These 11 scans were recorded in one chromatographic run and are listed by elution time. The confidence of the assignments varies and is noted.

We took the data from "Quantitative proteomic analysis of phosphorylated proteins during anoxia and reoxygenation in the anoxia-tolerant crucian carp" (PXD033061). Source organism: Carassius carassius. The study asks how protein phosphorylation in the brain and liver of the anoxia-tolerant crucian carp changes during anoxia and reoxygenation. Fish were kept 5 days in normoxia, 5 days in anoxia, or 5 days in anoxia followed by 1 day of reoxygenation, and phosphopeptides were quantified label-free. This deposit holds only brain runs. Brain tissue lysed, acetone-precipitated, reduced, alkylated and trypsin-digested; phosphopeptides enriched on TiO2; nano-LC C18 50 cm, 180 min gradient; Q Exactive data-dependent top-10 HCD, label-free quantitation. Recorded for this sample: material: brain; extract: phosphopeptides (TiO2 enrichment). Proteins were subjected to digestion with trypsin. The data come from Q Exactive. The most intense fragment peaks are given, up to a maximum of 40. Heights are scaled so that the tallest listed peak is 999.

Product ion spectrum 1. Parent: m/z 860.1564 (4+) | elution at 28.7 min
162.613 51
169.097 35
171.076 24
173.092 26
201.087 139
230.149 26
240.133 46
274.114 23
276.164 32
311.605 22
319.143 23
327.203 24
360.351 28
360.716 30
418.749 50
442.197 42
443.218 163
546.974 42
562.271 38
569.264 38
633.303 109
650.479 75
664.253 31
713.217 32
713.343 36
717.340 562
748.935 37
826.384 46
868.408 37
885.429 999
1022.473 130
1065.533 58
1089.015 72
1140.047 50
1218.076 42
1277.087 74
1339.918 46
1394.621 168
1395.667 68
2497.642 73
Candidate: AEEPAAPKEEAAAEPTKPTEETSSTPAPSEQKE (confidence 0.90)
Elemental formula: C144H229N37O60
Share of listed intensity explained: 64%
Residues the ladder does not order: A1-E2, E3-A11, E14-E21, T22-T25, P26-A27, P28-E33
Peak assignments: y6 (717.340), y8 (885.429), y8^2 (443.218), b2 (201.087), b11^2 (562.271), b13^2 (633.303), b21^2 (1089.015), b25^2 (1277.087), y8-NH3 (868.408), a2 (173.092), internal-PA (169.097), internal-TK (230.149), internal-PAA (240.133), internal-PTK (327.203)

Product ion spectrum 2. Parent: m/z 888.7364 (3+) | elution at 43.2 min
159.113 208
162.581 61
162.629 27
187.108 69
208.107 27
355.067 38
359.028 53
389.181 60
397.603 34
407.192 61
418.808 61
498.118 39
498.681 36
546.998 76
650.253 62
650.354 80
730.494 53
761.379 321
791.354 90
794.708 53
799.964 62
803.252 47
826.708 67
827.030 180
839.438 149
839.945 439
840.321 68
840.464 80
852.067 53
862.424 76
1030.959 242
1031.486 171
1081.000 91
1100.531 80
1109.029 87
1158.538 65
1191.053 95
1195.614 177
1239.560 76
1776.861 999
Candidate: SVYGVVDDTHTQS(+79.97)PVHTPSQQSSK (confidence 0.75); SVYGVVDDTHT(+79.97)QSPVHTPSQQSSK (confidence 0.05)
The fragments leave the site open.
Peak assignments (best match): y7 (761.379), y8 (862.424), y11 (1195.614), y22^2 (1239.560), y22^3 (826.708), b2 (187.108), b4 (407.192), y21-H3PO4^2 (1109.029), b4-H2O (389.181), a2 (159.113)

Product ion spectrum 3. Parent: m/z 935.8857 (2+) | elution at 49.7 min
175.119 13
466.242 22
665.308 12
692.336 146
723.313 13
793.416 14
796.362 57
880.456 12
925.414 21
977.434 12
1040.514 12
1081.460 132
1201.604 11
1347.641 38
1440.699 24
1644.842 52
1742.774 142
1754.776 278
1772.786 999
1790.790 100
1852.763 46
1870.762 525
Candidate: YFDRVDESS(+79.97)PEYQR (confidence 0.80); YFDRVDES(+79.97)SPEYQR (confidence 0.05)
The fragments leave the site open.
Peak assignments (best match): y1 (175.119), y3 (466.242), y5 (692.336), y11^2 (723.313), b6 (796.362), b7 (925.414), y8-H3PO4 (977.434), y11-H3PO4 (1347.641), b9-H3PO4 (1081.460), precursor (1870.762)

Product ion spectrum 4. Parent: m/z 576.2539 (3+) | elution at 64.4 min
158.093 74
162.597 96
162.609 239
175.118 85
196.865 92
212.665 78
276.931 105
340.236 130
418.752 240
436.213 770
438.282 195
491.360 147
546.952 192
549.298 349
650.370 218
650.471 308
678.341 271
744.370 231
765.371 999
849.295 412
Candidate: IHGS(+79.97)VDC(+57.02)LSELSSSR (confidence 0.90)
Elemental formula: C66H112N21O29PS
Share of listed intensity explained: 57%
Residues the ladder does not order: I1-C7
Peak assignments: y1 (175.118), y4 (436.213), y5 (549.298), y6 (678.341), y7 (765.371), b7 (849.295), y1-NH3 (158.093)

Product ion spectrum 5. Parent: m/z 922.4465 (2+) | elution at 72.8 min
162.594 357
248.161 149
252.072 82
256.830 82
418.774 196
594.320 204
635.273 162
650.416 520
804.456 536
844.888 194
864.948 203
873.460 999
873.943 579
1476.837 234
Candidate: VDKQDSLSS(+79.97)PIAFQTK (confidence 0.40); VDKQDS(+79.97)LSSPIAFQTK (confidence 0.10); VDKQDSLS(+79.97)SPIAFQTK (confidence 0.05)
The fragments leave the site open.
Peak assignments (best match): y2 (248.161), y5 (594.320), y7 (804.456), precursor-H3PO4^2 (873.460)

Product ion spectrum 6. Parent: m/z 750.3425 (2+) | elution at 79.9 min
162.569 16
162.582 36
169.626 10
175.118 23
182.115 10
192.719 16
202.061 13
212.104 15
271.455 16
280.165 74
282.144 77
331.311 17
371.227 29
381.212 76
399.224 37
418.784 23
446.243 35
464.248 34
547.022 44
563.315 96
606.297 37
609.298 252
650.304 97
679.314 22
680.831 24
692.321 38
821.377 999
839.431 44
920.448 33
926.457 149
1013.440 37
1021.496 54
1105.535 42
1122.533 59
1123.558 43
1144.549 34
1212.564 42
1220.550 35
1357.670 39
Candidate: S(+79.97)LPTTVPDSPSYR (confidence 0.99)
Elemental formula: C62H99N16O25P
Share of listed intensity explained: 59%
Residues the ladder does not order: S1-P3, P7-D8, S9-Y12
Peak assignments: y1 (175.118), y5 (609.298), y7 (821.377), y8 (920.448), y9 (1021.496), y10 (1122.533), b6 (679.314), b3-H3PO4 (280.165), b4-H3PO4 (381.212), internal-PTTV (399.224)

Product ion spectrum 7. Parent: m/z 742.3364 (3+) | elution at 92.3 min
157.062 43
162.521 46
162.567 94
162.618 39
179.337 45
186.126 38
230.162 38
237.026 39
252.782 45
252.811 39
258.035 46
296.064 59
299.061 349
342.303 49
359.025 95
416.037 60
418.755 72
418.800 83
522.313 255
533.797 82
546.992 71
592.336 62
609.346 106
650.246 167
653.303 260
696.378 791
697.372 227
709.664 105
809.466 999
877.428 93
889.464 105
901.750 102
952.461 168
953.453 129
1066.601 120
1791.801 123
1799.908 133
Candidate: SS(+79.97)AGSLDSNMEGSIISSPHIR (confidence 0.50); S(+79.97)SAGSLDSNMEGSIISSPHIR (confidence 0.30); SSAGS(+79.97)LDSNMEGSIISSPHIR (confidence 0.05)
The fragments leave the site open.
Peak assignments (best match): y4 (522.313), y5 (609.346), y6 (696.378), y7 (809.466), y10 (1066.601), y10^2 (533.797), b2-H3PO4 (157.062), b2-H2O (237.026), internal-S(+79.97)AG (296.064)

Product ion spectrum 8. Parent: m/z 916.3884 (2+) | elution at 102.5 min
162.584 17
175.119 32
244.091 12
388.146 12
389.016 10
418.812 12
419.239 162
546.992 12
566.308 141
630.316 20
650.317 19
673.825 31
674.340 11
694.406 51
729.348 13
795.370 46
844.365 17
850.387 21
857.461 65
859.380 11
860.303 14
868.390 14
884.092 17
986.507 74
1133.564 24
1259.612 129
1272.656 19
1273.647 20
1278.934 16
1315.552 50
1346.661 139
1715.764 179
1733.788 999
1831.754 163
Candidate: GSNESGS(+79.97)FEYKFPFR (confidence 0.98)
Elemental formula: C80H111N20O28P
Share of listed intensity explained: 45%
Residues the ladder does not order: G1-S2, N3-E4, S5-S7, P13-F14
Peak assignments: y1 (175.119), y3 (419.239), y4 (566.308), y5 (694.406), y6 (857.461), y7 (986.507), y8 (1133.564), y13^2 (844.365), b4 (388.146), y10-H3PO4 (1259.612), y10-H3PO4^2 (630.316), y11-H3PO4 (1346.661), y11-H3PO4^2 (673.825), y13-H3PO4^2 (795.370), b12-H3PO4 (1315.552), precursor (1831.754)

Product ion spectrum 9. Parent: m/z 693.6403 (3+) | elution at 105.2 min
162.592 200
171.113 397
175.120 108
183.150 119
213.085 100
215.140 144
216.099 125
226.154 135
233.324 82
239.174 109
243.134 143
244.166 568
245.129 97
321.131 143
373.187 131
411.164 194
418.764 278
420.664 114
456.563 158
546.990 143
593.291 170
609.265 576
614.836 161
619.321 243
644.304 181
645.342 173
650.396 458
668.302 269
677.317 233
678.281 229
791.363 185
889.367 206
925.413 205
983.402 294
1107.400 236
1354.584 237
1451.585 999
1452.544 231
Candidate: LGLETNPFTDSKS(+79.97)PTS(+79.97)PK (confidence 0.70); LGLETNPFTDS(+79.97)KSPTS(+79.97)PK (confidence 0.10)
The fragments leave the site open.
Peak assignments (best match): y2 (244.166), y3 (411.164), y5 (609.265), y12 (1451.585), b2 (171.113), y2-H2O (226.154), y6-H3PO4 (678.281), internal-LE-CO (215.140), internal-TN (216.099), internal-LE (243.134), internal-PF (245.129)

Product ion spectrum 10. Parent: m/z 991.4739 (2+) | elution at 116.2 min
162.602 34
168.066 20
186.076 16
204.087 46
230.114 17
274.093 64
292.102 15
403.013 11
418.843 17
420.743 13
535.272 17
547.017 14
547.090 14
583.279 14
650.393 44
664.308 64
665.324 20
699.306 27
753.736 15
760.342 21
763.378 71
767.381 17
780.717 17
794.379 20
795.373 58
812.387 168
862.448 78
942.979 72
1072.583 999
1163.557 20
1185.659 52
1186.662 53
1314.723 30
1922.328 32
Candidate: TQS(+79.97)SGQQIPLVVESC(+57.02)IR (confidence 0.45); TQSS(+79.97)GQQIPLVVESC(+57.02)IR (confidence 0.40)
The fragments leave the site open.
Peak assignments (best match): y4 (535.272), y5 (664.308), y6 (763.378), y7 (862.448), y9 (1072.583), y10 (1185.659), b2 (230.114), b7-H3PO4 (699.306), b8-H3PO4 (812.387), y10 iso1 (1186.662)

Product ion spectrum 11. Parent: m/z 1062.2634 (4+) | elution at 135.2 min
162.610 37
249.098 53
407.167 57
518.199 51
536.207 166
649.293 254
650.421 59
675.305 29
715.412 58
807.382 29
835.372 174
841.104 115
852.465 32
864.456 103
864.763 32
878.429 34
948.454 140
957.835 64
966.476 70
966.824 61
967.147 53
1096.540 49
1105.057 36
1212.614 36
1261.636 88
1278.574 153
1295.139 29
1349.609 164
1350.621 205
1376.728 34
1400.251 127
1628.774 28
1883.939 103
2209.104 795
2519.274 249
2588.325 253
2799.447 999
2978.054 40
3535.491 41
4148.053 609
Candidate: (-17.03)-QHGTELWLDSQAPLS(+79.97)PTLPLDKHQDFFTQHTQTPLR (confidence 0.85)
Elemental formula: C188H282N51O60P
Share of listed intensity explained: 64%
Residues the ladder does not order: Q1-H2, G3-T4, D9-Q11, P13-L18, P19-D21, H23-Q29, T31-R36
Peak assignments: y6 (715.412), y7 (852.465), y14^2 (878.429), y15 (1883.939), y18 (2209.104), y18^2 (1105.057), y24^3 (966.476), b2 (249.098), b4 (407.167), b5 (536.207), b6 (649.293), b7 (835.372), b8 (948.454), b11 (1278.574), b12 (1349.609), b12^2 (675.305), y18-NH3^2 (1096.540), y24-H3PO4 (2799.447), b5-H2O (518.199), b15-H3PO4 (1628.774), b12 iso1 (1350.621)